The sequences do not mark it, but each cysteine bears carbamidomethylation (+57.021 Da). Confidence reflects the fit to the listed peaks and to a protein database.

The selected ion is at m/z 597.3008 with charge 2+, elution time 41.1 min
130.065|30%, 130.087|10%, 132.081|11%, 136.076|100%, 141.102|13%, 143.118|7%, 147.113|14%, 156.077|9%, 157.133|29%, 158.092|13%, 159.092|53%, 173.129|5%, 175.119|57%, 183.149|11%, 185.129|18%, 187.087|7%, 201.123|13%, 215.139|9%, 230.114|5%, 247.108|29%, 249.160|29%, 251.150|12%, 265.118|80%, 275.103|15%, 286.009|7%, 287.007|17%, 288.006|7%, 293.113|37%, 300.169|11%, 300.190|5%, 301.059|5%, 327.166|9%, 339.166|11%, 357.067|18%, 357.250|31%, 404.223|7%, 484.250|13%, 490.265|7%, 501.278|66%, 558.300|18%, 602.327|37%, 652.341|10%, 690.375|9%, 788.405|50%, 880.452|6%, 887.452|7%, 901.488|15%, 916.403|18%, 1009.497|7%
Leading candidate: EYLWTPSAAR
P(correct): 0.99
Could also be: none
Mods: none
Error: -0.5 ppm
Intensity explained: 56%
Bond coverage: 6 of 9
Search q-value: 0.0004
From protein: Neuropilin (NRP2, F6RB67)
Position in protein: 457-466
Taxon: Equus caballus
Residues the ladder does not order: E1-Y2, S7-A9
Peak annotations: 175.119 (y1); 404.223 (y4); 501.278 (y5); 602.327 (y6); 788.405 (y7); 901.488 (y8); 293.113 (b2); 158.092 (y1-NH3); 300.169 (y3-NH3); 484.250 (y5-NH3); 275.103 (b2-H2O); 265.118 (a2); 230.114 (internal SAA); 327.166 (internal PSAA); 136.076 (imm(Y)); 159.092 (imm(W))

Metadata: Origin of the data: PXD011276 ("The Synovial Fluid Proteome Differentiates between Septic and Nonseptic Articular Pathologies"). The biological source of the sample is Equus caballus. Recorded for this sample: material: synovial fluid; health: osteoarthritis; extract: ProteoMiner low-abundance protein enrichment, on-bead tryptic digest. Peptides were generated by digestion with trypsin. Instrument for these spectra: Q Exactive.